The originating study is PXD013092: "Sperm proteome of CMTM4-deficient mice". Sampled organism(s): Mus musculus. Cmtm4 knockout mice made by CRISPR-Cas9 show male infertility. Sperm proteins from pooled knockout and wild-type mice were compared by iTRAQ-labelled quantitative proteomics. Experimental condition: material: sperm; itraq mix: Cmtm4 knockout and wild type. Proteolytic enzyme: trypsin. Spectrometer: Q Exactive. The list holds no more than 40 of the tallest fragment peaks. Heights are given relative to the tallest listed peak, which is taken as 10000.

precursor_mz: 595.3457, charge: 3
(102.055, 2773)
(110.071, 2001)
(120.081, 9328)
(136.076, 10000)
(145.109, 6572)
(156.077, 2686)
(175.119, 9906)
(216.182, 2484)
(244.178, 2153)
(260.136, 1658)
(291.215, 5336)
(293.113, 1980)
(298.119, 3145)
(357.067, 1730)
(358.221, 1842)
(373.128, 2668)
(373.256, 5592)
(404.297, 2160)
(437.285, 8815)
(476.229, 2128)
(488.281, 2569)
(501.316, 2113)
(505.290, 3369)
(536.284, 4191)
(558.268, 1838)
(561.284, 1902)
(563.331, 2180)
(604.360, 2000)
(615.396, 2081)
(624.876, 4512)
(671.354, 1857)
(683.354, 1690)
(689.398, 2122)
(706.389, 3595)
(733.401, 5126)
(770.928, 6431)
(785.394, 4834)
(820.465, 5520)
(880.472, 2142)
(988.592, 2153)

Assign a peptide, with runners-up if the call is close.
1. [iTRAQ4plex]-VYEFLDK[iTRAQ4plex]LDVVR, probability 0.99

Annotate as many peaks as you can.
immonium Y 136.076 | y(1)+ 175.119 | immonium F 120.081 | y(6)++ 437.285 | intact tag 145.109 | y(11)++ 770.928 | y(3)+ 373.256 | y(9)++ 624.876 | b(3)+ 536.284 | b(9)++ 706.389 | immonium E 102.055 | y(4)+ 488.281 | a(1)+ 216.182 | b(1)+ 244.178 | y(7)+ 988.592 | y(10)++ 689.398 | internal LDK[iTRAQ4plex] 501.316 | internal YE 293.113 | b(4)+ 683.354